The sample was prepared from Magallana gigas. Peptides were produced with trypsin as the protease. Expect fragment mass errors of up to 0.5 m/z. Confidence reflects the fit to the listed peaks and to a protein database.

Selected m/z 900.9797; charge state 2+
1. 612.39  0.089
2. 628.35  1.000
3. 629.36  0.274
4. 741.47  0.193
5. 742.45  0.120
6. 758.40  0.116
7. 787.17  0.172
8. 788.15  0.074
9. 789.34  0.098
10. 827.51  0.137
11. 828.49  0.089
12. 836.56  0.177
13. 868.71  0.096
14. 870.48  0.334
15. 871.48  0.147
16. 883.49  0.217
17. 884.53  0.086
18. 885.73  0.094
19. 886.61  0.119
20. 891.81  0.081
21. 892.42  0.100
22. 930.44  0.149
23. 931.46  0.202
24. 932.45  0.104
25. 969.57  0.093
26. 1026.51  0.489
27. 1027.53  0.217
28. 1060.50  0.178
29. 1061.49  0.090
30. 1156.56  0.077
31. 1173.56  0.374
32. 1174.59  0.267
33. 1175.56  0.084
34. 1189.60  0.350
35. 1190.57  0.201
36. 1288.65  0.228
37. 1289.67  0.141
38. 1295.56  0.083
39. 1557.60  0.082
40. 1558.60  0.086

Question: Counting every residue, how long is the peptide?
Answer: Residue count: 17.

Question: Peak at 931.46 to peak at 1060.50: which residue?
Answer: It works out to 129.04, which fits glutamate (E) (residue mass 129.04).

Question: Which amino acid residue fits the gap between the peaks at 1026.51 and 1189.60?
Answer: The difference is 163.09, which corresponds to tyrosine (Y), residue mass 163.06.

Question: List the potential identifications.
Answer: LNDAVVYGVEIPGLEGR, 99%

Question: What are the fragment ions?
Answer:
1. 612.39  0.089 b6+
2. 628.35  1.000 y6+
3. 629.36  0.274 y6+ 13C
4. 741.47  0.193 y7+
5. 742.45  0.120 y7+ 13C
6. 758.40  0.116 b7-NH3+
7. 787.17  0.172 ?
8. 788.15  0.074 ?
9. 789.34  0.098 ?
10. 827.51  0.137 ?
11. 828.49  0.089 ?
12. 836.56  0.177 ?
13. 868.71  0.096 ?
14. 870.48  0.334 y8+
15. 871.48  0.147 y8+ 13C
16. 883.49  0.217 ?
17. 884.53  0.086 ?
18. 885.73  0.094 ?
19. 886.61  0.119 ?
20. 891.81  0.081 precursor-H2O++
21. 892.42  0.100 ?
22. 930.44  0.149 ?
23. 931.46  0.202 b9+
24. 932.45  0.104 b9+ 13C
25. 969.57  0.093 y9+
26. 1026.51  0.489 y10+
27. 1027.53  0.217 y10+ 13C
28. 1060.50  0.178 b10+
29. 1061.49  0.090 b10+ 13C
30. 1156.56  0.077 b11-NH3+
31. 1173.56  0.374 b11+
32. 1174.59  0.267 b11+ 13C
33. 1175.56  0.084 ?
34. 1189.60  0.350 y11+
35. 1190.57  0.201 y11+ 13C
36. 1288.65  0.228 y12+
37. 1289.67  0.141 y12+ 13C
38. 1295.56  0.083 ?
39. 1557.60  0.082 ?
40. 1558.60  0.086 ?

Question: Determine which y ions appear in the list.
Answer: y6, y7, y8, y9, y10, y11 and y12.

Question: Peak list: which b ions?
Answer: b6, b9, b10 and b11.